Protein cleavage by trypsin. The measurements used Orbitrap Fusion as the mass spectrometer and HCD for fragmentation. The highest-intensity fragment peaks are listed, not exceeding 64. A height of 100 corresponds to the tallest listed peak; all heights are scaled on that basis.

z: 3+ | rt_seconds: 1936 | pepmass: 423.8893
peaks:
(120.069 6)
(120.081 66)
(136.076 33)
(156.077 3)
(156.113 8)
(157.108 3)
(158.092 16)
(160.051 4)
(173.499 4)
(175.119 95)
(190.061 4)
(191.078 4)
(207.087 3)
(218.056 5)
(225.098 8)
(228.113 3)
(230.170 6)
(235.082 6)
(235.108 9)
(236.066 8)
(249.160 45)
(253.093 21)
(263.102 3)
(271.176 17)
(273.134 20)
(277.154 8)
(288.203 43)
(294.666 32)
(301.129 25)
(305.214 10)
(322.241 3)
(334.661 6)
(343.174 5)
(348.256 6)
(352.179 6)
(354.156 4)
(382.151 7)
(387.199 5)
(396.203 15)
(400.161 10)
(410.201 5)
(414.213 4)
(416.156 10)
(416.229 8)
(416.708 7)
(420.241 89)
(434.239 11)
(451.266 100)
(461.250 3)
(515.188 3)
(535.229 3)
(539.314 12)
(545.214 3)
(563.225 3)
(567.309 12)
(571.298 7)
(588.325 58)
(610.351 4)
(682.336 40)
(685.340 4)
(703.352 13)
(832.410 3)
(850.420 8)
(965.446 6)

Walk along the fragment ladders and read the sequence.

The precursor at m/z 423.8893 with charge 3+ has a neutral mass of 1268.646 Da.

y-ion ladder, read starting at the C-terminus, from H2O plus a proton (19.018):
y1 175.119: +156.101 = R
y2 288.203: +113.084 = L/I
y3 451.266: +163.063 = Y
y4 588.325: +137.059 = H
y5 703.352: +115.027 = D
y6 850.420: +147.068 = F
The whole peptide (MH+) lies 419.23 above the last y ion, matching D with the terminal +304.21

In the b series, reading runs from the N-terminus and begins at a proton (1.007):
b1 420.241: +419.234 = D with the terminal +304.21
b2 567.309: +147.068 = F
b3 682.336: +115.027 = D

The spectrum is assigned to [TMTpro]-DFDHYIR, calculated mass 1268.647 Da. These steps cannot tell L from I.

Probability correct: 99%
Assignments: y1 (175.12), y2 (288.20), y3 (451.27), y4 (588.33), y4 2+ (294.67), y5 (703.35), y5 2+ (352.18), y6 (850.42), b1 (420.24), b2 (567.31), b3 (682.34), b4 2+ (410.20), y1-H2O (157.11), y1-NH3 (158.09), y2-NH3 (271.18), y3-NH3 (434.24), y4-NH3 (571.30), y5-H2O (685.34), y5-H2O 2+ (343.17), y6-H2O (832.41), y6-H2O 2+ (416.71), a2 (539.31), internal DH-CO (225.10), internal FD-CO (235.11), internal YI-CO (249.16), internal DH (253.09), internal FD (263.10), internal HY-CO (273.13), internal YI (277.15), internal HY (301.13), internal FDH (400.16), internal HYI (414.21), internal DHY (416.16), internal FDHY (563.23), Imm-F (120.08), Imm-Y (136.08), whole tag (305.21)